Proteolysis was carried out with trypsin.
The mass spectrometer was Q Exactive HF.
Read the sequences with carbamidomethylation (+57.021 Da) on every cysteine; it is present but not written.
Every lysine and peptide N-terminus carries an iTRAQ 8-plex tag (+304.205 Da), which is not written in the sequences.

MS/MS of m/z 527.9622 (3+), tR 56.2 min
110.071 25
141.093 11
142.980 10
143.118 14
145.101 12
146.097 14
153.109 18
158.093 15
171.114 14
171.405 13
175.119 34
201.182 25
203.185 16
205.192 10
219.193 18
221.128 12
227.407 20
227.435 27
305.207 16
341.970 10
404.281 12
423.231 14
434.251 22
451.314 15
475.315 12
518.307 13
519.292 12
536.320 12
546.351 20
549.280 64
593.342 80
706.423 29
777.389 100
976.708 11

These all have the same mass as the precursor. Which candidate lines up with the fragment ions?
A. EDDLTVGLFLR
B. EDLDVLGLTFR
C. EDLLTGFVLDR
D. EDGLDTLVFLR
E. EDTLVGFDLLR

B, peptide EDLDVLGLTFR.

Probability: 0.99
Interpreted peaks:
b4	777.389
y5	593.342
b2	549.280
y1	175.119
y6	706.423
b1	434.251
y1-NH3	158.093
y3	423.231
internal-LG-CO	143.118
internal-LG	171.114
y4-H2O	518.307
y4-NH3	519.292
y4	536.320